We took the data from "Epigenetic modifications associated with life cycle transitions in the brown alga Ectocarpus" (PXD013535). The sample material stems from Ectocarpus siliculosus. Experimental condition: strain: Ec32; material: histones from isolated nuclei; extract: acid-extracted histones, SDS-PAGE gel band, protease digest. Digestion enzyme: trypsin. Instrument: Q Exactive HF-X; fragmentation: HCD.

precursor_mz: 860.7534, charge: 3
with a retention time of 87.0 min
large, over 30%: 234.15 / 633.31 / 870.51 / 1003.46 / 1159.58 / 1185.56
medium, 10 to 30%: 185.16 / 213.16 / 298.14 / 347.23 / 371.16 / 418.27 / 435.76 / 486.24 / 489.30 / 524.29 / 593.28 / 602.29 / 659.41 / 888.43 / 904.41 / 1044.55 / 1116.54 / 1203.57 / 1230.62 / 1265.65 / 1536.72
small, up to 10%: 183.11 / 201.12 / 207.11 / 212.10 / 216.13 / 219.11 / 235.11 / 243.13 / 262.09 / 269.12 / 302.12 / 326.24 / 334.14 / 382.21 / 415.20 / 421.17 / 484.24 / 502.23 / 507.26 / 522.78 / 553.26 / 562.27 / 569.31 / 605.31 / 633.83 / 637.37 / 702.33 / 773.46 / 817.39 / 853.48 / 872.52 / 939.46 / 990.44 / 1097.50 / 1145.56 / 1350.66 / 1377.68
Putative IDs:
- FPGM[Oxidation]LAPSADLSFADC[Propionamide]PNGLAAISK (weak, 45%)
- FP[Oxidation]GMLAPSADLSFADC[Propionamide]PNGLAAISK (weak, 40%)
- another sequence or form (very weak, 15%)
Positional isomers that this scan does not fully resolve.
Protein match: Light harvesting complex protein (LHCP24, D7FIR0); Residues: 103-127; Taxon: Ectocarpus siliculosus; Measured neutral mass: 2579.238 Da
Peak labels (best match):
| m/z | ion |
|---|---|
| 201.12 | y4-NH3²⁺ |
| 207.11 | int SF-CO |
| 212.10 | int PN |
| 216.13 | y2-H2O |
| 219.11 | int FA |
| 234.15 | y2 |
| 235.11 | int SF |
| 269.12 | int PNG |
| 302.12 | int PGM[Oxidation] |
| 334.14 | int FAD |
| 347.23 | y3 |
| 371.16 | int PSAD |
| 382.21 | int PNGL |
| 415.20 | int PGM[Oxidation]L |
| 418.27 | y4 |
| 421.17 | int SFAD |
| 435.76 | y9²⁺ |
| 484.24 | int PSADL |
| 486.24 | int PGM[Oxidation]LA |
| 489.30 | y5 |
| 522.78 | y10²⁺ |
| 524.29 | int PNGLAA |
| 562.27 | b5 |
| 569.31 | b6-CH4SO |
| 605.31 | a6 |
| 633.31 | b6 |
| 659.41 | y7 |
| 773.46 | y8 |
| 817.39 | b8 |
| 853.48 | y9-NH3 |
| 870.51 | y9 |
| 888.43 | b9 |
| 939.46 | b10-CH4SO |
| 1003.46 | b10 |
| 1044.55 | y10 |
| 1116.54 | b11 |
| 1159.58 | y11 |
| 1185.56 | b12-H2O |
| 1203.57 | b12 |
| 1230.62 | y12 |
| 1350.66 | b13 |
| 1377.68 | y13 |
| 1536.72 | b15 |